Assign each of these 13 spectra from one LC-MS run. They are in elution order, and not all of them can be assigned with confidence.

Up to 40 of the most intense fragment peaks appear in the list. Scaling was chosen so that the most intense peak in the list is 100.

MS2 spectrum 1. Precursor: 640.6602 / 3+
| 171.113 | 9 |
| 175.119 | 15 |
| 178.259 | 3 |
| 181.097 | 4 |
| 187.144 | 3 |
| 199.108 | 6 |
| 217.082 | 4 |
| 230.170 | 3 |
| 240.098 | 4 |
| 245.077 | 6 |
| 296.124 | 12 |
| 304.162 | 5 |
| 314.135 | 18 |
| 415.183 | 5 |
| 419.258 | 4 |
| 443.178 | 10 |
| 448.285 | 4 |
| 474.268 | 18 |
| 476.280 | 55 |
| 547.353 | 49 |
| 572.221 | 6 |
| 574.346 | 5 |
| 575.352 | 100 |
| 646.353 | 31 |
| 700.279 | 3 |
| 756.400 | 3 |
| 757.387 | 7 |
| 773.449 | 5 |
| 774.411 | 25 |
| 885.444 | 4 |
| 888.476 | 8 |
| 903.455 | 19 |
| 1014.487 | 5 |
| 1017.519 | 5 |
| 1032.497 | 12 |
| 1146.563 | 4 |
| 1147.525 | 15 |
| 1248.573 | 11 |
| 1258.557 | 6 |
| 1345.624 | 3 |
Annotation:
175.12  y1
304.16  y2
474.27  y4
646.35  y6
774.41  y7
903.46  y8
1032.50  y9
1147.53  y10
1248.57  y11
1345.62  y12
419.26  b2
476.28  b3
575.35  b4
773.45  b6
888.48  b7
1017.52  b8
1146.56  b9
756.40  y7-18
757.39  y7-17
885.44  y8-18
1014.49  y9-18
448.29  a3
547.35  a4
171.11  internal GL
181.10  internal PT-18
199.11  internal PT
217.08  internal TD
245.08  internal DE
296.12  internal PTD-18
314.14  internal PTD
443.18  internal PTDE
572.22  internal PTDEE
700.28  internal PTDEEQ
Plausible peptides: {"[TMTpro]-GGGVPTDEEQATGLER": 0.99}
Monoisotopic mass: 1918.9557 Da | Precursor error: +1.6 ppm | Specificity: one end was not made by the enzyme

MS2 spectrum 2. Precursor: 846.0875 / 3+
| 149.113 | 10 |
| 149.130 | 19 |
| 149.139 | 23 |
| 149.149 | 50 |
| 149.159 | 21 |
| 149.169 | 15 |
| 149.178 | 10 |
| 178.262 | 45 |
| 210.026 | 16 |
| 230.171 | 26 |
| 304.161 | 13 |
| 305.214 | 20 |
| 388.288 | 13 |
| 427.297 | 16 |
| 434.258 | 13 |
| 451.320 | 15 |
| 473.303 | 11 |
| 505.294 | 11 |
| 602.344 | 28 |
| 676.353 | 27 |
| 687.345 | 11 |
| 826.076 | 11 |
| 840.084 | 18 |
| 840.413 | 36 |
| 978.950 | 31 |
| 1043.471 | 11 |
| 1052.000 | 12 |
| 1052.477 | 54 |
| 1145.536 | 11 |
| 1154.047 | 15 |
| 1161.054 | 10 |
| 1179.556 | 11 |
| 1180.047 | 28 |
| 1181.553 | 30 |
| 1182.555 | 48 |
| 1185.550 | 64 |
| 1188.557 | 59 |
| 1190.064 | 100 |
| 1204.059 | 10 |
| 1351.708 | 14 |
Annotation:
451.32  y1
1351.71  y8
676.35  y8^2
1052.00  y15^2
434.26  b1
505.29  b2
1185.55  b8
978.95  b14^2
1043.47  b15^2
840.08  precursor-18^3
840.41  precursor-17^3
305.21  tag ion
Plausible peptides: {"[TMTpro]-EAINQGMDEELERDEK[TMTpro] + a sodium ion in place of a proton (+21.982 Da) (site open)": 0.40, "something unlisted": 0.60}

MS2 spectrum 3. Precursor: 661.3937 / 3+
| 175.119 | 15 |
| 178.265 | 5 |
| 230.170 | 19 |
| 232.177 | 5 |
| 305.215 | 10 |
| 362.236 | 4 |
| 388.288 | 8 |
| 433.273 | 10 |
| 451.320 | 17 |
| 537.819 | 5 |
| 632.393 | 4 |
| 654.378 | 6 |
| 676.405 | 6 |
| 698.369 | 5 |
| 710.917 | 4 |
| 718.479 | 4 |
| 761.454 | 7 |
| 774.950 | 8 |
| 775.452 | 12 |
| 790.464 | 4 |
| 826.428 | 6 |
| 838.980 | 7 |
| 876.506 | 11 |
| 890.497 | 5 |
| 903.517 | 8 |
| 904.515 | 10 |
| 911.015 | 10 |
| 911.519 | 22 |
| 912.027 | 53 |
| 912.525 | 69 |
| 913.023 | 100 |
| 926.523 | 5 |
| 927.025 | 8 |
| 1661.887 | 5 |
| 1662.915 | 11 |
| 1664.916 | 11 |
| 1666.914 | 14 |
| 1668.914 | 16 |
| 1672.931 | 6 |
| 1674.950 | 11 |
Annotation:
175.12  y1
761.45  y7
890.50  y8
774.95  y11^2
362.24  b1
433.27  b2
654.38  b7^2
710.92  b8^2
305.22  tag ion
775.45  y11^2 13C
Plausible peptides: {"[TMTpro]-GAPK[TMTpro]EESIVSSLR via the M+1 peak": 0.90}
Monoisotopic mass: 1980.1501 Da

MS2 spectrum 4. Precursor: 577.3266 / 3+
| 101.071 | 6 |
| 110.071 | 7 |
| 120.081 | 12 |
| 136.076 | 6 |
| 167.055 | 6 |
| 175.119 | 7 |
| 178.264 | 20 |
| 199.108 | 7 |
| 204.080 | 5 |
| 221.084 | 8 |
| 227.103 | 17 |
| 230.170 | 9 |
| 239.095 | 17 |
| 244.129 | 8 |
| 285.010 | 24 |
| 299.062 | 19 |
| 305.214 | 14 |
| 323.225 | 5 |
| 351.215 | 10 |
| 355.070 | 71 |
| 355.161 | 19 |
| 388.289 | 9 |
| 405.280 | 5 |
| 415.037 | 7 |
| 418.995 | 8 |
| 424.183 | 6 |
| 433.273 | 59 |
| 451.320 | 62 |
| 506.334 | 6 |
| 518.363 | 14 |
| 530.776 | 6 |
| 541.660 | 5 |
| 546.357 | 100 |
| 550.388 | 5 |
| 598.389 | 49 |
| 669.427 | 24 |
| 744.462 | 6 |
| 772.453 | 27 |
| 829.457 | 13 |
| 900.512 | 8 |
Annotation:
451.32  y1
598.39  y2
669.43  y3
829.46  y4
433.27  b1
546.36  b2
772.45  b4
900.51  b5
405.28  a1
518.36  a2
744.46  a4
199.11  internal PE-28
227.10  internal PE
355.16  internal PEQ
101.07  immonium Q
120.08  immonium F
305.21  tag ion
Plausible peptides: {"[TMTpro]-QLPEQC[Carbamidomethyl]AFK[TMTpro] via the M+1 peak": 0.99}
Monoisotopic mass: 1727.9526 Da

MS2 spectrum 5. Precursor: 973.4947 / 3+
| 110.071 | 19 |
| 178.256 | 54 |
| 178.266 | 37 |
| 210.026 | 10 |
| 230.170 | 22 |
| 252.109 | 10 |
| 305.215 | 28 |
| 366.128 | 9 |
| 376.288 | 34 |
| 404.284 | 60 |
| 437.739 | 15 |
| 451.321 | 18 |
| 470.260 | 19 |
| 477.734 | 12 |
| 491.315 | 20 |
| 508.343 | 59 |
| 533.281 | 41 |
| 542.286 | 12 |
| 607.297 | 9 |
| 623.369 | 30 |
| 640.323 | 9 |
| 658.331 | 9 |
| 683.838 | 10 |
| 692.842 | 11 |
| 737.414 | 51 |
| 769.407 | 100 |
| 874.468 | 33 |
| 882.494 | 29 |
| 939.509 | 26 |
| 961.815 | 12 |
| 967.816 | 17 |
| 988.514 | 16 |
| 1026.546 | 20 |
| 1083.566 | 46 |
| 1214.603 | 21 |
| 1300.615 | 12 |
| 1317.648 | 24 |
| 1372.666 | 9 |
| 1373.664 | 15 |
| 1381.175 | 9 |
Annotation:
451.32  y1
508.34  y2
623.37  y3
737.41  y4
874.47  y5
437.74  y5^2
988.51  y6
1317.65  y9
404.28  b1
491.32  b2
769.41  b4
882.49  b5
939.51  b6
1026.55  b7
1083.57  b8
1214.60  b9
607.30  y8-17^2
1300.62  y9-17
376.29  a1
252.11  internal NH
366.13  internal SYD
110.07  immonium H
305.22  tag ion
Plausible peptides: {"[TMTpro]-VSYDLGSGMTSVVSNQNHNDGK[TMTpro] via the M+1 peak": 0.99}
Monoisotopic mass: 2916.4533 Da

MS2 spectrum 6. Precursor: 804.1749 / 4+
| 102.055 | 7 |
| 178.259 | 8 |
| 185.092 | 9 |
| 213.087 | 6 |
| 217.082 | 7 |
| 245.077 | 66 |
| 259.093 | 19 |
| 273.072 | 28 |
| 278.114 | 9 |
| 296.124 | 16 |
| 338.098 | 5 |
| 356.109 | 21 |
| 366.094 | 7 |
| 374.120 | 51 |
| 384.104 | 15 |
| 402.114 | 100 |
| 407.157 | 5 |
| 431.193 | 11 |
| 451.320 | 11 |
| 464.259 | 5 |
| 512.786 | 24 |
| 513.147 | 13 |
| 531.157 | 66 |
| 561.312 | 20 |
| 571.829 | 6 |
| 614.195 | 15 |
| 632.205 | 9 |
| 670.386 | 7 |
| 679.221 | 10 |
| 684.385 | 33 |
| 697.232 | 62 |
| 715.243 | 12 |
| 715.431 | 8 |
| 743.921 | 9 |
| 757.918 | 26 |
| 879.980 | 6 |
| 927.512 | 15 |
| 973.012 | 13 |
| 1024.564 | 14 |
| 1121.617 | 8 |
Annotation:
451.32  y1
715.43  y3
927.51  y5
464.26  y5^2
1024.56  y6
512.79  y6^2
1121.62  y7
561.31  y7^2
571.83  b8^2
684.39  b10^2
757.92  b11^2
879.98  b13^2
973.01  b15^2
431.19  internal PFAD
102.06  immonium E
Plausible peptides: {"[TMTpro]-VRAEPTPSPQFPFADM[Oxidation]PPPDTYK[TMTpro] via the M+1 peak": 0.90}
Monoisotopic mass: 3211.6509 Da

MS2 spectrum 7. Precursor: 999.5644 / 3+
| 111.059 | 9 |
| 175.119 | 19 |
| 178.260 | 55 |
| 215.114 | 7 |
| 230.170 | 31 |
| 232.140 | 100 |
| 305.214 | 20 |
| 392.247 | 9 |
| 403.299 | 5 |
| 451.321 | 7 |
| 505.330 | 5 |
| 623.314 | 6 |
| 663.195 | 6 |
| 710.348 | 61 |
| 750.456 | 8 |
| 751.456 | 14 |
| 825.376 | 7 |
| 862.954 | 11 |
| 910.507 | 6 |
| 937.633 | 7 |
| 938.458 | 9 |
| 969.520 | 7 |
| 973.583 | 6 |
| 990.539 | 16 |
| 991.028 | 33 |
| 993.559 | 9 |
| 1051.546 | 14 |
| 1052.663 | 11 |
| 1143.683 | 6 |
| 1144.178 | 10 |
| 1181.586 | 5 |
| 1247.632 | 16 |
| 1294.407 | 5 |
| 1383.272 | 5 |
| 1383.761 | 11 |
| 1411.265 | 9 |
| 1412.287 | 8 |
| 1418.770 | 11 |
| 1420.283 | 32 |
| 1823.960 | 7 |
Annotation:
175.12  y1
232.14  y2
623.31  y5
710.35  y6
825.38  y7
938.46  y8
1051.55  y9
392.25  b1
505.33  b2
937.63  b3
1052.66  b4
1143.68  b12^2
215.11  y2-17
862.95  y12-17^2
993.56  precursor-17^3
305.21  tag ion
1144.18  b12^2 13C
Plausible peptides: {"[TMTpro]-SLK[TMTpro]DTTEK[TMTpro]ELLDSYIDGR via the M+1 peak": 0.99}
Monoisotopic mass: 2994.6695 Da

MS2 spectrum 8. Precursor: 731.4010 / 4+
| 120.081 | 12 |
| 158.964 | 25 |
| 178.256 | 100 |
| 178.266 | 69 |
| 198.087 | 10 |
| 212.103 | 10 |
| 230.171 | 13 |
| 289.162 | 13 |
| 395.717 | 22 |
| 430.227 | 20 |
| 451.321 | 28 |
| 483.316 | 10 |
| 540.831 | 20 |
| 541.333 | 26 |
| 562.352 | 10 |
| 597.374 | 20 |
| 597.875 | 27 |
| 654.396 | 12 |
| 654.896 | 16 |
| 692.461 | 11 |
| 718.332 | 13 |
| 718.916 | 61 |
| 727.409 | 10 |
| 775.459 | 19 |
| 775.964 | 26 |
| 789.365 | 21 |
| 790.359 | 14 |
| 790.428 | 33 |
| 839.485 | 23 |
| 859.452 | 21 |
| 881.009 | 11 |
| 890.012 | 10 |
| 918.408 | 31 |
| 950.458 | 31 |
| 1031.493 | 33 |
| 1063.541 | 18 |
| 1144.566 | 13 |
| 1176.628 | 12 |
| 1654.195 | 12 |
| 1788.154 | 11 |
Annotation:
289.16  y2
718.33  y5
789.37  y6
918.41  y7
1031.49  y8
1144.57  y9
483.32  b3^2
540.83  b4^2
597.37  b5^2
654.40  b6^2
718.92  b7^2
775.46  b8^2
839.49  b9^2
890.01  b10^2
881.01  b10-18^2
120.08  immonium F
541.33  b4^2 13C
597.88  b5^2 13C
654.90  b6^2 13C
775.96  b8^2 13C
Plausible peptides: {"[TMTpro]-VEK[TMTpro]DLNELQTLIEAH[Oxidation]FENR": 0.70, "something unlisted": 0.30}

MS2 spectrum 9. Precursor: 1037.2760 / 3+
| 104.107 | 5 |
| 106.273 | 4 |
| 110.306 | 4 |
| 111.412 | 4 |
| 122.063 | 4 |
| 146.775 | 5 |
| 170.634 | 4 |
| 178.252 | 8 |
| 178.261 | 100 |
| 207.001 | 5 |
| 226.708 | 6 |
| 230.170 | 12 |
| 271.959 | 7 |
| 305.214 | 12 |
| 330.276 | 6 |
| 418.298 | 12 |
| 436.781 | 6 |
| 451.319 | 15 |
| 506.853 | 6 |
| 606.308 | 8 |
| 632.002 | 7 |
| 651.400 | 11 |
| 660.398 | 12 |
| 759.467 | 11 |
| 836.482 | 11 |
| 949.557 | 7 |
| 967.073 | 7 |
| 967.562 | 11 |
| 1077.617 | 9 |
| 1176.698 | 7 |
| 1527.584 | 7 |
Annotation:
451.32  y1
651.40  y3
836.48  y5
949.56  y6
1077.62  y7
1176.70  y8
418.30  b1
660.40  b3
759.47  b4
967.07  b11^2
305.21  tag ion
Plausible peptides: {"[TMTpro]-LNQVLEEEQK[TMTpro]LVQLGQAEK[TMTpro] via the M+1 peak": 0.98}
Monoisotopic mass: 3107.8012 Da

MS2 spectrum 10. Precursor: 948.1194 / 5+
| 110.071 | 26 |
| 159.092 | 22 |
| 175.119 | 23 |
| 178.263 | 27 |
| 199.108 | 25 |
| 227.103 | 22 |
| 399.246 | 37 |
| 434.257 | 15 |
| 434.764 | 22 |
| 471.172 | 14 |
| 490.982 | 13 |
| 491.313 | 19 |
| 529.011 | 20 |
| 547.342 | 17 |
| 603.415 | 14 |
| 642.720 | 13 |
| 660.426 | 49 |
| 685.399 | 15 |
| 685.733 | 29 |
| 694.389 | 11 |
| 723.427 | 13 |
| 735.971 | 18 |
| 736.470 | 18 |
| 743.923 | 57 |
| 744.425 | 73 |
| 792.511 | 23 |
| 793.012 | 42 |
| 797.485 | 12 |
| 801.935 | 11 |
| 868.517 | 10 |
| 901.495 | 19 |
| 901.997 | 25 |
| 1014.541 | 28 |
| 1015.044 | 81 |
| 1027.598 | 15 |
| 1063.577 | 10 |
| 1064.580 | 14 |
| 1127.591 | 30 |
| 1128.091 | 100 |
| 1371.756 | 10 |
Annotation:
175.12  y1
1063.58  y9
694.39  y12^2
743.92  y13^2
901.50  y16^2
1014.54  y18^2
1127.59  y20^2
434.26  b1
547.34  b2
660.43  b3
797.49  b4
399.25  b4^2
868.52  b5
434.76  b5^2
735.97  b8^2
490.98  b8^3
792.51  b9^2
1027.60  b13^2
685.40  b13^3
199.11  internal PE-28
227.10  internal PE
471.17  internal PEDE
603.42  internal IGK[TMTpro]
110.07  immonium H
159.09  immonium W
491.31  b8^3 13C
685.73  b13^3 13C
736.47  b8^2 13C
744.43  y13^2 13C
793.01  b9^2 13C
902.00  y16^2 13C
1015.04  y18^2 13C
1064.58  y9 13C
1128.09  y20^2 13C
Plausible peptides: {"[TMTpro]-EILHAIGK[TMTpro]IPEDEIWQPEPESLDVPARPITSTFLER via the M+2 peak": 0.80, "[TMTpro]-EILHAIGK[TMTpro]IPEDEIWQ[Deamidated]PEPESLDVPARPITSTFLER via the M+1 peak": 0.10}
A deamidated peptide is hard to tell from a heavier isotope of the unmodified one.

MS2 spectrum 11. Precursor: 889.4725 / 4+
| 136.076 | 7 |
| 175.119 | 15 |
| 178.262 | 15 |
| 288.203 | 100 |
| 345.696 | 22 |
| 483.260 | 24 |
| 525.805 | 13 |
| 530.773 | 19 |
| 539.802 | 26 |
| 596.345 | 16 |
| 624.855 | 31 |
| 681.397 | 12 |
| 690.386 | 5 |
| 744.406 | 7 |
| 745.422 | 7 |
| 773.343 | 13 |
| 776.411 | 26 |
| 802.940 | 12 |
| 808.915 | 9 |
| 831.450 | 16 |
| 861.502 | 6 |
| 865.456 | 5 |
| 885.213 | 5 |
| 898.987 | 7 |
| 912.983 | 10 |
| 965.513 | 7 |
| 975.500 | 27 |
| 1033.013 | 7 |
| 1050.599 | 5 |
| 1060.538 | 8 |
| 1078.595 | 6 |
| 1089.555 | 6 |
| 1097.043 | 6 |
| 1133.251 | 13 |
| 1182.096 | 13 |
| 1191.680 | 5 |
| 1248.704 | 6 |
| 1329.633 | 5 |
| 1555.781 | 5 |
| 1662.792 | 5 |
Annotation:
175.12  y1
288.20  y2
1060.54  y9
530.77  y9^2
808.92  y14^2
865.46  y15^2
975.50  y17^2
1033.01  y18^2
1097.04  y19^2
1182.10  y21^2
690.39  b3
345.70  b3^2
965.51  b5
483.26  b5^2
1078.60  b6
539.80  b6^2
1191.68  b7
596.35  b7^2
1248.70  b8
624.86  b8^2
681.40  b9^2
745.42  b10^2
802.94  b11^2
831.45  b12^2
912.98  b13^2
1089.56  b26^3
1050.60  a6
136.08  immonium Y
Plausible peptides: {"[TMTpro]-RNDFQLIGIQDGYLSLLQDSGEVREDLR via the M+1 peak": 0.99}
Monoisotopic mass: 3552.8497 Da

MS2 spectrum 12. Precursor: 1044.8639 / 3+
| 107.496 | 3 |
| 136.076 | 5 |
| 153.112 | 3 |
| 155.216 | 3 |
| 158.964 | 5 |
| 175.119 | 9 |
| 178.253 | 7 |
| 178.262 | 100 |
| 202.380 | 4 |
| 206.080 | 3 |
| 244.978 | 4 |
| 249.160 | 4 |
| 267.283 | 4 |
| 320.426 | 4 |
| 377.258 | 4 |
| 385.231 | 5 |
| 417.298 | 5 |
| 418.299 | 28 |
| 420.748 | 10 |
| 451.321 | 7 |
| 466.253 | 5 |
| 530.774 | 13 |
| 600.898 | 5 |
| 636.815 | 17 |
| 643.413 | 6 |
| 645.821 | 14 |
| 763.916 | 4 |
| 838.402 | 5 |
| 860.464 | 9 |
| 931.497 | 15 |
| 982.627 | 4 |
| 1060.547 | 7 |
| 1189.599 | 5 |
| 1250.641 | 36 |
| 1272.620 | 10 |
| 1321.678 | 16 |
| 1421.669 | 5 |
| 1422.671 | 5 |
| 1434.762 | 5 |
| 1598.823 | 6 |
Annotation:
175.12  y1
838.40  y7
1250.64  y11
1321.68  y12
1434.76  y13
418.30  b1
643.41  b3
860.46  b5
931.50  b6
1060.55  b7
1189.60  b8
1421.67  b10
1272.62  b9-18
136.08  immonium Y
1422.67  b10 13C
Plausible peptides: {"[TMTpro]-LPQGC[Carbamidomethyl]AEQ[Deamidated]TMIYLAPTLTASNYLDR via the M+1 peak": 0.90}
Monoisotopic mass: 3130.5640 Da

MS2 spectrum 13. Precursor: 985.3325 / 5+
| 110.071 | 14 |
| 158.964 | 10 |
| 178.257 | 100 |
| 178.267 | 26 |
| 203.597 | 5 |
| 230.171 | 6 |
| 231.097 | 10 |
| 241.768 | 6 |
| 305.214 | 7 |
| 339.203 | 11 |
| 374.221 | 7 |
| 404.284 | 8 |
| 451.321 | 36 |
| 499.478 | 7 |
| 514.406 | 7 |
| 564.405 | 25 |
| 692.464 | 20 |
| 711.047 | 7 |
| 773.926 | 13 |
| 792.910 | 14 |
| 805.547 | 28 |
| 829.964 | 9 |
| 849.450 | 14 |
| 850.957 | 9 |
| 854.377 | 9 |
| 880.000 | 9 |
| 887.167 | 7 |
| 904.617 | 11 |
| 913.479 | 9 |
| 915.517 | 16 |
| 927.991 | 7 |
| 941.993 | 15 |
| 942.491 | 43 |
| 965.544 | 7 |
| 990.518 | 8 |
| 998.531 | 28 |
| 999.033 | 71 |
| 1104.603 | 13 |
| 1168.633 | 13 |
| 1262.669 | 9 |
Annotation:
451.32  y1
564.41  y2
692.46  y3
805.55  y4
904.62  y5
829.96  y12^2
404.28  b1
792.91  b12^2
849.45  b13^2
913.48  b14^2
941.99  b15^2
998.53  b16^2
339.20  internal PLQ
110.07  immonium H
305.21  tag ion
942.49  b15^2 13C
999.03  b16^2 13C
Plausible peptides: {"[TMTpro]-VSQAGATDVQWHLQGLPLQSNEVTEVAVLADGC[Carbamidomethyl]THVLQLK[TMTpro] via the M+2 peak": 0.85, "something unlisted": 0.15}
Monoisotopic mass: 4919.6101 Da

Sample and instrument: Sample: Mus musculus. The sample: material: heart. Enzyme: trypsin. The fragmentation method was HCD, and the measurements were made on Orbitrap Fusion Lumos.